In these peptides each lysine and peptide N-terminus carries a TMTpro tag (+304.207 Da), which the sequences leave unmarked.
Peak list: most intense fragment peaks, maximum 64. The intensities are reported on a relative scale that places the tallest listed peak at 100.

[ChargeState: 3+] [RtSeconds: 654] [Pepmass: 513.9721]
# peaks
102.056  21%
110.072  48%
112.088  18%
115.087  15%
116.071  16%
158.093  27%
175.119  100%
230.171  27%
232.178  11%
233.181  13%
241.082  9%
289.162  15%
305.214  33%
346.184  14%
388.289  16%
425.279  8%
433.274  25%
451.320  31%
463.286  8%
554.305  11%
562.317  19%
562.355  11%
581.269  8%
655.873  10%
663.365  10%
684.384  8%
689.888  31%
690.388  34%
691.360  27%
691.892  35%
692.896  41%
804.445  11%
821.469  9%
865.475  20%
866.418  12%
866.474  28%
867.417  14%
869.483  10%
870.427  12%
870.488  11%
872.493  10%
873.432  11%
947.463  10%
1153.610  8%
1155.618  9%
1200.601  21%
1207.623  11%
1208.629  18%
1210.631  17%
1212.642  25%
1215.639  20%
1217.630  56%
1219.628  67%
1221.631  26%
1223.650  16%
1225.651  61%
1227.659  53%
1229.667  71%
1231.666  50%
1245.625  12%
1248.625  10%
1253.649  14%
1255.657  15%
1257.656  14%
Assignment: QEELKER 75%; else QEELERK 20%
More than one peptide fits the precursor and some of the fragments.
Peak assignments, assuming the first:
175.119 → y1 +R
425.279 → y4^2+ +LKE
433.274 → b1 +Q
562.317 → b2 +E
691.360 → b3 +E
804.445 → b4 +L
158.093 → y1-NH3
663.365 → a3
102.056 → imm. E
112.088 → imm. R-NH3
305.214 → cleaved tag

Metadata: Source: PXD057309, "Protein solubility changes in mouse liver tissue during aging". This one is from Mus musculus. Experimental condition: run type: fraction series; material: liver; fraction: 22. Digestion was done with trypsin. Instrument and fragmentation method: Orbitrap Exploris 480, HCD.